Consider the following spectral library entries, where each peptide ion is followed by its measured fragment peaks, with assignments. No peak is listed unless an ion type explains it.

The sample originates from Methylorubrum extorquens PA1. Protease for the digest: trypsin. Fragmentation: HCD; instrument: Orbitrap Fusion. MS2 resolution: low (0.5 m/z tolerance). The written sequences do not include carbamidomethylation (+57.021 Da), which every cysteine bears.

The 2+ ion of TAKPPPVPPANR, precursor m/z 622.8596
175.15 4 y1
288.01 14 b6-H2O^2
301.22 5 b3
398.26 5 b4
424.17 41 y8^2
472.93 100 y9^2
537.17 11 y10^2
554.40 7 y5
750.60 19 y7
847.66 13 y8
944.53 39 y9
945.56 12 y9 13C
Probability: 0.99

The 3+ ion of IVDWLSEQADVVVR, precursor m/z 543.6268
175.14 36 y1
185.16 40 a2
187.15 18 y3^2
274.11 21 y2
300.29 29 a3
328.18 21 b3
373.16 65 y3
413.32 29 b7-H2O^2
472.35 57 y4
486.36 21 b8^2 or a4
514.22 72 b4
538.00 33 p-H2O^3
587.42 100 y5
588.40 18 y5 13C
627.26 16 b5
658.42 51 y6
659.41 23 y6 13C
696.39 17 b6-H2O
786.62 38 y7
Probability: 0.99

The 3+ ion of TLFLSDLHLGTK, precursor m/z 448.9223
120.13 50 F immonium
187.13 100 a2
215.12 14 b2
305.14 6 y3
334.83 7 y6^2
418.24 12 y4
435.86 16 y8^2
492.34 6 y9^2
555.31 10 y5
668.44 11 y6
669.46 5 y6 13C
783.38 9 y7
870.55 32 y8
871.53 16 y8 13C
Probability: 0.99